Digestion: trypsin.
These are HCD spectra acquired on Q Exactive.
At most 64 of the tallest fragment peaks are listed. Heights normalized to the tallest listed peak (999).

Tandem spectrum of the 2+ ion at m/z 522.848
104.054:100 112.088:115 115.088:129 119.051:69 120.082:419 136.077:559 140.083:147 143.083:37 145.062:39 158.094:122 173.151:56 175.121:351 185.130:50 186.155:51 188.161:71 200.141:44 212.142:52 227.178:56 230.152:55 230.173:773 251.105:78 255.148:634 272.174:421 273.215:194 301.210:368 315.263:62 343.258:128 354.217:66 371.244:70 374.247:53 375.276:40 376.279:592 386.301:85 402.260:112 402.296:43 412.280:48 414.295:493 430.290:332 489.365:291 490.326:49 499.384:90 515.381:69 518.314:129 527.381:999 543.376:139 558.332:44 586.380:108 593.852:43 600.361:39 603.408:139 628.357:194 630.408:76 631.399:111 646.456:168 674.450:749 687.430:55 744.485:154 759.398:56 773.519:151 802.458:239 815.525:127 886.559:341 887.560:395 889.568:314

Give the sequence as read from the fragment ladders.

The precursor sits at m/z 522.848 with charge 2+, so the neutral mass is 1043.681 Da.

The y ions, taken from the C-terminus, build up from water plus a proton (19.018):
y1 175.121: +156.103 = R
y2 272.174: +97.053 = P
y3 371.244: +99.070 = V
y4 518.314: +147.070 = F
y5 631.399: +113.085 = L/I
y6 744.485: +113.086 = L/I
Whole peptide (MH+) minus the last y ion: 300.20 = A with the terminal +229.16

The b ions, taken from the N-terminus, build up from a proton (1.007):
b1 301.210: +300.203 = A with the terminal +229.16
b2 414.295: +113.085 = L/I
b3 527.381: +113.086 = L/I
b4 674.450: +147.069 = F
b5 773.519: +99.069 = V
Subtract the last b ion from the whole peptide (MH+, less water): 253.16 = a gap consistent with P + R

The spectrum matches [TMT6plex]-ALLFVPR, whose calculated mass is 1043.669 Da. The ladders do not distinguish L from I.

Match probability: 99%
Explained peaks: 112.088 R-NH3 immonium, 120.082 F immonium, 158.094 y1-NH3, 175.121 y1, 227.178 internal-LL, 230.173 cleaved tag, 255.148 y2-NH3, 272.174 y2, 273.215 a1, 301.210 b1, 354.217 y3-NH3, 371.244 y3, 374.247 internal-LLF, 386.301 a2, 414.295 b2, 499.384 a3, 518.314 y4, 527.381 b3, 631.399 y5, 646.456 a4, 674.450 b4, 744.485 y6, 773.519 b5